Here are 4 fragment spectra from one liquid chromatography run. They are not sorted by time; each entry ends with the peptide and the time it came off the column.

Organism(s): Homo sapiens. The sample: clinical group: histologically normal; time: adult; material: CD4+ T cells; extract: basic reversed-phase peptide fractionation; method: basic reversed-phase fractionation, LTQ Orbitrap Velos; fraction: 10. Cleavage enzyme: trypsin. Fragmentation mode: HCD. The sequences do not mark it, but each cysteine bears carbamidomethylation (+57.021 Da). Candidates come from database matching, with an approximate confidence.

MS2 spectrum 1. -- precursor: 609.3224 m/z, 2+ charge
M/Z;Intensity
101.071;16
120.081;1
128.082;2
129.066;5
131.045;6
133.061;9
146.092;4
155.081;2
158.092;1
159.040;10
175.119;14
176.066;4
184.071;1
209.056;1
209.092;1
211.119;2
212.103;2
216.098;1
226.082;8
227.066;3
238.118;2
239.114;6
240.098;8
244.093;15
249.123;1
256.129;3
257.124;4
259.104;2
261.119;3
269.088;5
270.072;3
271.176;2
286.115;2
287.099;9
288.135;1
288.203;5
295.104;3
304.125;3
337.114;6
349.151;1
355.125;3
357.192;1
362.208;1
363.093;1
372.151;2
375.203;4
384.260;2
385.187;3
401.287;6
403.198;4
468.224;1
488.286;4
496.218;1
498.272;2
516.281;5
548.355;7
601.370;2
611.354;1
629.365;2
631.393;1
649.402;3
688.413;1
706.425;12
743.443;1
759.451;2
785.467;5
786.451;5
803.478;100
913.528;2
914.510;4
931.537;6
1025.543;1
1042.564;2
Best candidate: [+43.0058]-DQQPGTFLLR
Match confidence: 99%
Fragment matches:
175.12  y1
288.20  y2
401.29  y3
548.36  y4
649.40  y5
706.43  y6
803.48  y7
931.54  y8
159.04  b1
287.10  b2
158.09  y1-NH3
271.18  y2-NH3
384.26  y3-NH3
631.39  y5-H2O
688.41  y6-H2O
785.47  y7-H2O
786.45  y7-NH3
913.53  y8-H2O
914.51  y8-NH3
1042.56  y9-NH3
269.09  b2-H2O
270.07  b2-NH3
131.05  a1
259.10  a2
155.08  internal-PG
238.12  internal-PGT-H2O
249.12  internal-TF
256.13  internal-PGT
257.12  internal-QQ
362.21  internal-TFL
403.20  internal-PGTF
516.28  internal-PGTFL
629.37  internal-PGTFLL
101.07  immonium Q
120.08  immonium F
RT (min): 45.4

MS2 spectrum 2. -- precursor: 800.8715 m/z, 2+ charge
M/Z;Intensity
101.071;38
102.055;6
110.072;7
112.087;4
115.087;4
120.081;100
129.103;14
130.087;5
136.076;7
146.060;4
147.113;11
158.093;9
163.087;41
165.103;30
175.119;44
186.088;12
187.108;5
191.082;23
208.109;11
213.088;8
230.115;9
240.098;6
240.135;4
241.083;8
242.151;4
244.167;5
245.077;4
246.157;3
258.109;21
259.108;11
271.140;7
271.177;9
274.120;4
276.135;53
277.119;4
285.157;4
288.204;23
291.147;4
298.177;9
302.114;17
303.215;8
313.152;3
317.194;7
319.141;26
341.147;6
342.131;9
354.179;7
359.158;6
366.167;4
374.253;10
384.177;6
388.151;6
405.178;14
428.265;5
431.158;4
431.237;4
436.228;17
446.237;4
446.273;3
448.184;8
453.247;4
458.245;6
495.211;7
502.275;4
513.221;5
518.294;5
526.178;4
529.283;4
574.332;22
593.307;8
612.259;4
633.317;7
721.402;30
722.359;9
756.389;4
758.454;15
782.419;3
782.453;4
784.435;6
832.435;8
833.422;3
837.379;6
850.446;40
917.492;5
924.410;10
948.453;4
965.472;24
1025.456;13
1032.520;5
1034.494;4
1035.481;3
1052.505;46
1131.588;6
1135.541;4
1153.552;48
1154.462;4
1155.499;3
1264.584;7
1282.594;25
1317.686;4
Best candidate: [+43.0058]-FQETSDEFEAARK
Match confidence: 99%
Fragment matches:
147.11  y1
303.22  y2
374.25  y3
574.33  y5
721.40  y6
850.45  y7
965.47  y8
1052.51  y9
1153.55  y10
1282.59  y11
191.08  b1
319.14  b2
448.18  b3
129.10  y1-H2O
130.09  y1-NH3
428.27  y4-NH3
832.44  y7-H2O
833.42  y7-NH3
948.45  y8-NH3
1034.49  y9-H2O
1035.48  y9-NH3
1135.54  y10-H2O
1264.58  y11-H2O
302.11  b2-NH3
431.16  b3-NH3
163.09  a1
291.15  a2
230.12  internal-QE-CO
240.10  internal-QE-H2O
245.08  internal-DE
258.11  internal-QE
259.11  internal-EF-H2O
277.12  internal-EF
341.15  internal-QET-H2O
359.16  internal-QET
101.07  immonium Q
102.06  immonium E
112.09  immonium R-NH3
120.08  immonium F
RT (min): 34.6

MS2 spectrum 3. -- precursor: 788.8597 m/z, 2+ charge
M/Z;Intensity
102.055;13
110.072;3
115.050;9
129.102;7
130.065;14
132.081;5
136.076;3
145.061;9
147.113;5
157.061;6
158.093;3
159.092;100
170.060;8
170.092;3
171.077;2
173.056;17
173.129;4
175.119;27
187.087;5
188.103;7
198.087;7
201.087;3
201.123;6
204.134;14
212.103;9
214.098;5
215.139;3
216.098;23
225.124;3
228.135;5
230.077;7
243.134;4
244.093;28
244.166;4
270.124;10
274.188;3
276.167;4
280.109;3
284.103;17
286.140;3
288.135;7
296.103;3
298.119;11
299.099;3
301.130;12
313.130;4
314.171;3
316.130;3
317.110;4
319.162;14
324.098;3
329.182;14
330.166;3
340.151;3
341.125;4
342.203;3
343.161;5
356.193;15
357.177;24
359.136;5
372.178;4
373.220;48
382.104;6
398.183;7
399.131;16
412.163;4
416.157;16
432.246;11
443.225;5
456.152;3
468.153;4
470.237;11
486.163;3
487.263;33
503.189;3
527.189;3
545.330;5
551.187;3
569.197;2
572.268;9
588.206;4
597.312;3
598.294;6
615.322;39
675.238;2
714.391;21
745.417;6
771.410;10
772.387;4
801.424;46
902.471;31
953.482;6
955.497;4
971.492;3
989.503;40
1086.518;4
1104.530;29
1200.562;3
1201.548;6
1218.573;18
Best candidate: [+43.0058]-EWNDSTSVQNPTR
Match confidence: 99%
Fragment matches:
175.12  y1
276.17  y2
373.22  y3
487.26  y4
615.32  y5
714.39  y6
801.42  y7
902.47  y8
989.50  y9
1104.53  y10
1218.57  y11
173.06  b1
359.14  b2
588.21  b4
675.24  b5
158.09  y1-NH3
356.19  y3-NH3
470.24  y4-NH3
597.31  y5-H2O
598.29  y5-NH3
443.23  y8-NH3^2
971.49  y9-H2O
1086.52  y10-H2O
1200.56  y11-H2O
1201.55  y11-NH3
341.13  b2-H2O
456.15  b3-NH3
145.06  a1
212.10  internal-NP
228.14  internal-VQ
230.08  internal-ND
299.10  internal-NDS-H2O
301.13  internal-WN
317.11  internal-NDS
416.16  internal-WND
503.19  internal-WNDS
102.06  immonium E
159.09  immonium W
RT (min): 28.4

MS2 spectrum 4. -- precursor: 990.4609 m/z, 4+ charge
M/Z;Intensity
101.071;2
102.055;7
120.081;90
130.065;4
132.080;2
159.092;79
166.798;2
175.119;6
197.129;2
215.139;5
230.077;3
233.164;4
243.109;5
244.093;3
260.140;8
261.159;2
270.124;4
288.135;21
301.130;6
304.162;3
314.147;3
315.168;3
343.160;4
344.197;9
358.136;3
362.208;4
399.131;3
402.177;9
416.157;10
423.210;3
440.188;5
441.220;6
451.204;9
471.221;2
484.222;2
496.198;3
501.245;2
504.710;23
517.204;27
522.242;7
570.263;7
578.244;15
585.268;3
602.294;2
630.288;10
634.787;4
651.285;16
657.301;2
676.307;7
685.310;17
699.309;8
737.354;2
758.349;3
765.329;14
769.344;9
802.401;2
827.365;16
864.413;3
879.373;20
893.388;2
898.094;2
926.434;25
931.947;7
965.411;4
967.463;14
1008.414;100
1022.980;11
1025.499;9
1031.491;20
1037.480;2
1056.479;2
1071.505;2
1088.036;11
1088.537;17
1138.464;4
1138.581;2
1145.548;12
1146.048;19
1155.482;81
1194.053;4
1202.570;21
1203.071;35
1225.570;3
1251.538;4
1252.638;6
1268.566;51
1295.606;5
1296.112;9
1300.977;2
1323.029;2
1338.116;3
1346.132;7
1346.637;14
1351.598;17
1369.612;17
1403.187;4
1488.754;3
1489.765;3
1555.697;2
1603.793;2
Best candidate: [+43.0058]-AQAHAENNEFITWNDIQACVDHVNLVVQEEHER
Match confidence: 99%
Fragment matches:
175.12  y1
304.16  y2
441.22  y3
570.26  y4
699.31  y5
827.37  y6
926.43  y7
1025.50  y8
1138.58  y9
1252.64  y10
1488.75  y12
1603.79  y13
802.40  y13^2
931.95  y15^2
967.46  y16^2
1031.49  y17^2
1088.04  y18^2
1145.55  y19^2
1202.57  y20^2
1295.61  y21^2
1346.13  y22^2
243.11  b2
314.15  b3
451.20  b4
522.24  b5
651.29  b6
765.33  b7
879.37  b8
440.19  b8^2
1008.41  b9
504.71  b9^2
1155.48  b10
578.24  b10^2
1268.57  b11
634.79  b11^2
1369.61  b12
685.31  b12^2
1555.70  b13
423.21  y3-H2O
1022.98  y17-NH3^2
1194.05  y20-NH3^2
496.20  b9-NH3^2
1138.46  b10-NH3
1251.54  b11-NH3
1351.60  b12-H2O
676.31  b12-H2O^2
769.34  b13-H2O^2
197.13  internal-IT-H2O
215.14  internal-IT
230.08  internal-ND
233.16  internal-FI-CO
244.09  internal-EN
260.14  internal-TW-CO
261.16  internal-FI
270.12  internal-TW-H2O
288.14  internal-TW
301.13  internal-WN
343.16  internal-NDI
344.20  internal-FIT-H2O
358.14  internal-ENN
362.21  internal-FIT
402.18  internal-TWN
416.16  internal-WND
471.22  internal-NDIQ
517.20  internal-TWND
101.07  immonium Q
102.06  immonium E
120.08  immonium F
159.09  immonium W
1088.54  y18^2 isotope
1146.05  y19^2 isotope
1203.07  y20^2 isotope
1296.11  y21^2 isotope
1346.64  y22^2 isotope
1489.77  y12 isotope
RT (min): 72.6